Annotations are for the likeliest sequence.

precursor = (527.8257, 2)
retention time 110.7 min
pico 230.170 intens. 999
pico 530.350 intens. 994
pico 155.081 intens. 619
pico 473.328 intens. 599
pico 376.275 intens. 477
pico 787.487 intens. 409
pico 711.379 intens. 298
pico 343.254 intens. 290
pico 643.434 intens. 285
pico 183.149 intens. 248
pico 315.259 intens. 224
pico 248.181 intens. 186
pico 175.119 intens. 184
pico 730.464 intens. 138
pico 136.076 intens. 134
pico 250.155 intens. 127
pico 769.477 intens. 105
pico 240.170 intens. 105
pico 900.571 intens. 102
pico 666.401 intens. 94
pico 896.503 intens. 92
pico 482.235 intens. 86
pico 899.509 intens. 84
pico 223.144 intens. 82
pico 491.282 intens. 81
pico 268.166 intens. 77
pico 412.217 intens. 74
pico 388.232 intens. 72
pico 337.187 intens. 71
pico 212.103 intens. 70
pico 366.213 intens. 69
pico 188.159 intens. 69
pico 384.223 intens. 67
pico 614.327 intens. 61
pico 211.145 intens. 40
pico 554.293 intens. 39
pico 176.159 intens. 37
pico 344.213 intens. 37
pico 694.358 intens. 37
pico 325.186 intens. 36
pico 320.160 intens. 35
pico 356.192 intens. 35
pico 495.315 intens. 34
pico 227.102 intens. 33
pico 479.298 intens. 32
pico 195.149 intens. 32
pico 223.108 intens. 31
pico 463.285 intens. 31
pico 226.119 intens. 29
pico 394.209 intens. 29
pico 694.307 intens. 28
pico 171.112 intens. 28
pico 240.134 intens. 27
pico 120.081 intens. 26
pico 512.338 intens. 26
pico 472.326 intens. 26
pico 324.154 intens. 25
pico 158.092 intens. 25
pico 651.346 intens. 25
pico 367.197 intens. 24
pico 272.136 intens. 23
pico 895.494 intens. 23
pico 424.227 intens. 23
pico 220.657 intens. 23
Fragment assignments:
* 376.275 = y(1)
* 473.328 = y(2)
* 530.350 = y(3)
* 643.434 = y(4)
* 730.464 = y(5)
* 787.487 = y(6)
* 900.571 = y(7)
* 155.081 = b(2)
* 268.166 = b(3)
* 325.186 = b(4)
* 412.217 = b(5)
* 512.338 = y(3)-H2O
* 769.477 = y(6)-H2O
* 250.155 = b(3)-H2O
* 394.209 = b(5)-H2O
* 240.170 = a(3)
* 384.223 = a(5)
* 171.112 = int IG
* 183.149 = int PI-CO
* 211.145 = int PI
* 230.170 = tag ion
Proposed peptides:
- GPIGSIGPK(+229.16) | 0.99
Molecular formula: C45[13C]4H84N11[15N]O13
Calculated monoisotopic mass: 1053.6385 Da
Explained intensity: 65%
Backbone bonds with an ion: 7 of 8
From protein: Collagen alpha-3(VI) chain (COL6A3, P12111)
Location: 2044-2052
Species: Homo sapiens
Neutral mass: 1053.637 Da

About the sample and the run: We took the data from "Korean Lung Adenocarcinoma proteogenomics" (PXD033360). Taxonomy: Homo sapiens. The sample: material: lung tissue; clinical group: never-smoker lung adenocarcinoma without EGFR or ALK alteration; extract: tryptic peptides, high-pH reversed-phase fraction, global proteome; fraction: 15. Proteins were proteolysed with trypsin. MS instrument: Q Exactive | fragmentation: HCD.